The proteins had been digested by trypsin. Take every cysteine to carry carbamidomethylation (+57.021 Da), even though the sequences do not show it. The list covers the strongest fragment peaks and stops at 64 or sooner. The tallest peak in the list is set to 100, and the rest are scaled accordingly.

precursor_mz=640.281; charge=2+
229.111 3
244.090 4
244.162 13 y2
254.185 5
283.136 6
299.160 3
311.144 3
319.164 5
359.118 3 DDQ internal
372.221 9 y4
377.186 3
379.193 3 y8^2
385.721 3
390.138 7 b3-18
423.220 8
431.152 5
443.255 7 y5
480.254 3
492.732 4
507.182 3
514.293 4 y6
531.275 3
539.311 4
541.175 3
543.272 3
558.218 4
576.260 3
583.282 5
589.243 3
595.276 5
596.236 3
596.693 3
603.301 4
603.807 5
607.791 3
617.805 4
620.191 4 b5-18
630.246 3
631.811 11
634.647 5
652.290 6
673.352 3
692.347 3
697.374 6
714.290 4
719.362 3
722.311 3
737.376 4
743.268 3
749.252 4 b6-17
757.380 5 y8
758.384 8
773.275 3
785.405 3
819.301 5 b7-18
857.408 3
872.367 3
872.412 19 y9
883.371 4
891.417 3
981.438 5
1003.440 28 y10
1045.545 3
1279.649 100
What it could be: {"EFMDDQAAGAPK": 0.99}
PTMs: none
Intensity explained: 27%
Bond coverage: 7 of 11
Stretches of unproven order: E1-F2, D5-Q6, G9-A10, P11-K12